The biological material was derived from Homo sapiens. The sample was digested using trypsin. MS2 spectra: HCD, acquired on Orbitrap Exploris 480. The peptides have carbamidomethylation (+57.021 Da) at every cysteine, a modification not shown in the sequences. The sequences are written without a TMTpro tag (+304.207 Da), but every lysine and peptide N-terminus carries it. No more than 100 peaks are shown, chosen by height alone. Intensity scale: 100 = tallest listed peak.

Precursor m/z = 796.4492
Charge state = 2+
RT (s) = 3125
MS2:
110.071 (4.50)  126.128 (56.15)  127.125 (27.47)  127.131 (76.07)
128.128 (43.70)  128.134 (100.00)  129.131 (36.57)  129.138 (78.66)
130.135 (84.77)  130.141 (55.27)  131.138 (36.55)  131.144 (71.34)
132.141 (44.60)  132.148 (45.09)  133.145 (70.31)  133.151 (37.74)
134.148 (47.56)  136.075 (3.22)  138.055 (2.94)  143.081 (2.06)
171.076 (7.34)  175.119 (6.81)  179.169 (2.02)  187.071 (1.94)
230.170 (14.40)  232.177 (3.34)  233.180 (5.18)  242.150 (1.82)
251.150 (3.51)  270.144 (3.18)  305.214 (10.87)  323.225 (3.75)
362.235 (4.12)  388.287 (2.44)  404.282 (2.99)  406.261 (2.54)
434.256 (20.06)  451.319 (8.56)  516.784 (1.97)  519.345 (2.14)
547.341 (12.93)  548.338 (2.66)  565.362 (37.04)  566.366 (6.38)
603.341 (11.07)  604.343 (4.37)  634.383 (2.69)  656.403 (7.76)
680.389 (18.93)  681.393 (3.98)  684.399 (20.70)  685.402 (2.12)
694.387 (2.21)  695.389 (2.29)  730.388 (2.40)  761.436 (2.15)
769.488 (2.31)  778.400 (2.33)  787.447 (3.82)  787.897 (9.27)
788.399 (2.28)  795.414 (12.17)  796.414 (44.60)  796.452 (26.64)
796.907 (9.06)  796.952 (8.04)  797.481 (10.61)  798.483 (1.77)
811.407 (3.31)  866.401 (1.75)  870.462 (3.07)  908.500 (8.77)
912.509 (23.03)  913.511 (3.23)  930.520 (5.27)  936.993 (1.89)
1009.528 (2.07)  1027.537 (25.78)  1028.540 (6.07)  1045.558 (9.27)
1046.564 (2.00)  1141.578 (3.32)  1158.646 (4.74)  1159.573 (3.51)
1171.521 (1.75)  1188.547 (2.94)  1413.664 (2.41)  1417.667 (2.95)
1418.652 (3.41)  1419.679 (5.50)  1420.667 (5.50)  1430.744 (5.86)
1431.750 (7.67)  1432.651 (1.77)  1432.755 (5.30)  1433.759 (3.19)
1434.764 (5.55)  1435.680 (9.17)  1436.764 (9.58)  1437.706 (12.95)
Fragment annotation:
110.071 immonium H
126.128 reporter ion
127.125 reporter ion
127.131 reporter ion
128.128 reporter ion
128.134 reporter ion
129.131 reporter ion
129.138 reporter ion
130.135 reporter ion
130.141 reporter ion
131.138 reporter ion
131.144 reporter ion
132.141 reporter ion
132.148 reporter ion
133.145 reporter ion
133.151 reporter ion
134.148 reporter ion
251.150 LH internal
305.214 whole tag
406.261 a1
434.256 b1
451.319 y1
519.345 a2
547.341 b2
565.362 y2
566.366 y2+i
656.403 a3
680.389 y3
681.393 y3+i
684.399 b3
685.402 b3+i
787.447 p-H2O²⁺
796.452 p²⁺
796.952 p²⁺+i
908.500 y5
912.509 b5
913.511 b5+i
1009.528 b6-H2O
1027.537 b6
1028.540 b6+i
1045.558 y6
1046.564 y6+i
1141.578 b7
1158.646 y7
Peptide: ELHLDN(+0.98)NK (high)
Precursor error: -1.5 ppm
Bond coverage: 6 of 7
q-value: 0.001
Residues whose order the peaks leave open: L4-D5